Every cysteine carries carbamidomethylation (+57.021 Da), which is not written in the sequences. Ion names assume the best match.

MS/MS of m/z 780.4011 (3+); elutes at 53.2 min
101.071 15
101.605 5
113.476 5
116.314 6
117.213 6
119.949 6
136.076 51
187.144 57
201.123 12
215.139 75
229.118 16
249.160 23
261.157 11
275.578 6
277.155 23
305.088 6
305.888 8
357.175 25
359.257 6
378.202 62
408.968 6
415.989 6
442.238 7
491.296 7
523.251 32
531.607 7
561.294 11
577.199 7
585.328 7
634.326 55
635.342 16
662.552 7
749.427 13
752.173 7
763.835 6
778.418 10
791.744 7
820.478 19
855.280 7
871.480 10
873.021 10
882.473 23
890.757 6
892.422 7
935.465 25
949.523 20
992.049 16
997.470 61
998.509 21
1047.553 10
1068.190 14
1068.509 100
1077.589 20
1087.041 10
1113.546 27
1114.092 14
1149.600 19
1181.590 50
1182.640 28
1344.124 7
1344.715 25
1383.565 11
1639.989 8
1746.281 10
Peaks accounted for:
m/z 1068.509: y9
m/z 378.202: int(TLY)
m/z 997.470: y8
m/z 634.326: y5
m/z 136.076: immonium Y
m/z 1181.590: y10
Peptide candidates:
1) TFVSAM(+15.99)KTLYLADTFPTNFR (weak, 60%)
2) IDQLEGDHQLIQEALIFDNK (very weak, 5%)
3) another sequence or form (very weak, 35%)
The evidence is split between these peptides.
Observed mass: 2338.181 Da

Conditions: Sample origin: Homo sapiens. Acquired with HCD fragmentation.